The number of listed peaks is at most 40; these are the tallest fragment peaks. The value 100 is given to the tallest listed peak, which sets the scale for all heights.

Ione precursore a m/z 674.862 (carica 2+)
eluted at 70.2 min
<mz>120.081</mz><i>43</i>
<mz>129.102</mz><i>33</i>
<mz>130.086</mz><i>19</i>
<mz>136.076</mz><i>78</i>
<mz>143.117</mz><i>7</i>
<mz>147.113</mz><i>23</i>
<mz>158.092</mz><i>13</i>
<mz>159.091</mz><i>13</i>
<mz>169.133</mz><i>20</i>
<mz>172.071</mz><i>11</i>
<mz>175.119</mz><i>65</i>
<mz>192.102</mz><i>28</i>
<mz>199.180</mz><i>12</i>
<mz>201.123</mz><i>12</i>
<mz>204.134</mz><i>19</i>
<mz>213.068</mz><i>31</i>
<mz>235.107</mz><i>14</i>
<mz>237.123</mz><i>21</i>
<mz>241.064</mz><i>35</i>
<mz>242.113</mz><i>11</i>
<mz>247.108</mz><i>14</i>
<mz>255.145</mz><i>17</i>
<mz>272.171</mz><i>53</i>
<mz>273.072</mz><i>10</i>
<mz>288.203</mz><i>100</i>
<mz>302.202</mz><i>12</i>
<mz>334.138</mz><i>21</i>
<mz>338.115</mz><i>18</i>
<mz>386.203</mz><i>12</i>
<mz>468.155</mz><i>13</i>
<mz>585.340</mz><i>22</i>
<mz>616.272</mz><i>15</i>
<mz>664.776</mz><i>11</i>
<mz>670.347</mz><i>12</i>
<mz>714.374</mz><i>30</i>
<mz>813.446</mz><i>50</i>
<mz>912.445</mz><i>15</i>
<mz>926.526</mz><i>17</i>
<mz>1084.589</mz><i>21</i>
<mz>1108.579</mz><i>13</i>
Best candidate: YTSAIVEALEPR
P(correct): 99%
Close rivals: none
Modifications: none
Formula: C60H97N15O20
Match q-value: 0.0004
From protein: Uncharacterized protein (PTTT1_LOCUS50149, A0A8J9XCI6)
Position in protein: 160-171
Species: Phaeodactylum tricornutum
Order not fixed by the main ion series: Y1-T2, S3-A4, A8-E10
Peaks accounted for: y1 at 175.119, y2 at 272.171, y5 at 585.340, y6 at 714.374, y7 at 813.446, y8 at 926.526, y10 at 1084.589, y1-NH3 at 158.092, y2-NH3 at 255.145, b2-H2O at 247.108, b3-H2O at 334.138, a2 at 237.123, Imm-Y at 136.076

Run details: The sample was prepared from Phaeodactylum tricornutum. Experimental condition: strain: Pt1 CCMP2561; material: cells; time: 7 days. The proteins had been digested by trypsin. Note that the data were acquired on Q Exactive HF with HCD fragmentation.